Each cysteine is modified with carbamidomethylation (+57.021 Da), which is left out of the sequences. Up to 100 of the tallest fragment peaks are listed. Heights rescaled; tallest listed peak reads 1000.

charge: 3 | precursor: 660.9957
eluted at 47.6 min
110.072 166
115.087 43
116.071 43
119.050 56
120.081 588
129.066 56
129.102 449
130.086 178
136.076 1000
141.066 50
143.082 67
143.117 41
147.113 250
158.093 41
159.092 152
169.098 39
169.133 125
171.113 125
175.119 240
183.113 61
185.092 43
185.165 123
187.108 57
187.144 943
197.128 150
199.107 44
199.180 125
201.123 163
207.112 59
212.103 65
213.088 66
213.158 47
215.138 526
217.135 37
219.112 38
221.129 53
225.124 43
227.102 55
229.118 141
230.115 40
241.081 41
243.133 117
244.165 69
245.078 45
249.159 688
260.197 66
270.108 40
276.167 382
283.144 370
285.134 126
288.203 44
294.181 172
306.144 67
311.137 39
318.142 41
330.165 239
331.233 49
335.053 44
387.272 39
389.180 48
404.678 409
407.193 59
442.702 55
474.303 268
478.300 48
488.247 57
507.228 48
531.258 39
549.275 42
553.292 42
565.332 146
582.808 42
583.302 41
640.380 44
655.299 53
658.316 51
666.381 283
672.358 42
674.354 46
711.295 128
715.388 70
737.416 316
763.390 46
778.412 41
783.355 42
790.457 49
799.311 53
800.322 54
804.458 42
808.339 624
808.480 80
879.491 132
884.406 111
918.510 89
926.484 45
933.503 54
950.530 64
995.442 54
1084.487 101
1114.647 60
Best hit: TLDVDEAGTEAAAATSFAIK - confident
PTMs: none; Theoretical neutral mass: 1979.9688 Da; Precursor error: -1.8 ppm; Share of listed intensity explained: 37%; Protein: Kallistatin (SERPINA4, P29622); Organism: Homo sapiens; Precursor neutral mass: 1979.965 Da; Order not shown by the fragments: T1-L2, V4-E10
Ions assigned: 120.081: immonium F, 129.102: y1-H2O, 130.086: y1-NH3, 147.113: y1, 187.144: a2, 197.128: b2-H2O, 212.103: int(AGT-H2O), 215.138: b2, 230.115: int(AGT), 260.197: y2, 306.144: int(SFA), 330.165: b3, 331.233: y3, 407.193: int(ATSF), 478.300: y4, 565.332: y5, 666.381: y6, 737.416: y7, 783.355: b8-H2O, 879.491: y9, 884.406: b9-H2O, 933.503: y10-NH3, 950.530: y10, 1084.487: b11-H2O

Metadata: The sample was prepared from Homo sapiens. The spectra were recorded with HCD fragmentation.